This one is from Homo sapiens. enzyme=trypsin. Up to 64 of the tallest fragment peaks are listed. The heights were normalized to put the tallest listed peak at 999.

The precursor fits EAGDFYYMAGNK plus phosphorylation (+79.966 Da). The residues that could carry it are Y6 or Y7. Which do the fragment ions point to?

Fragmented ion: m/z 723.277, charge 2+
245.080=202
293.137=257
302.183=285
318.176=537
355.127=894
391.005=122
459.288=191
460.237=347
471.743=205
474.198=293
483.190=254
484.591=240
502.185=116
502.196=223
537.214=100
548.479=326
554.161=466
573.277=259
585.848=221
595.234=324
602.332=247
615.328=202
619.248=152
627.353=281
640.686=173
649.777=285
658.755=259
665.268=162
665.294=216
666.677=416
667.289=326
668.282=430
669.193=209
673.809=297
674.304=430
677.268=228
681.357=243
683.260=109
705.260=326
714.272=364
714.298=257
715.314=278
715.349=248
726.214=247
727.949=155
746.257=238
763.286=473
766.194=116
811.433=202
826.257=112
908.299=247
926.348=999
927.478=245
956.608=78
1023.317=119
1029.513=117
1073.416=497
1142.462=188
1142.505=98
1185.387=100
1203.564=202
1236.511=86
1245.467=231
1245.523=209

Y7, not Y6, is consistent with b6 at 683.260 and y6 at 763.286. It sits on Y7: EAGDFYY[+79.9663]MAGNK.

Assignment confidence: 99%
Explained peaks: 318.176 y3 | 355.127 b4-18 | 483.190 int. GDFY | 502.196 b5-18 | 537.214 y8(2+) | 658.755 y11(2+) | 669.193 int. DFYY[+79.9663] | 683.260 b6 | 714.272 parent-18(2+) | 746.257 y6-17 | 763.286 y6 | 926.348 y7 | 1073.416 y8 | 1185.387 b10 | 1245.467 y10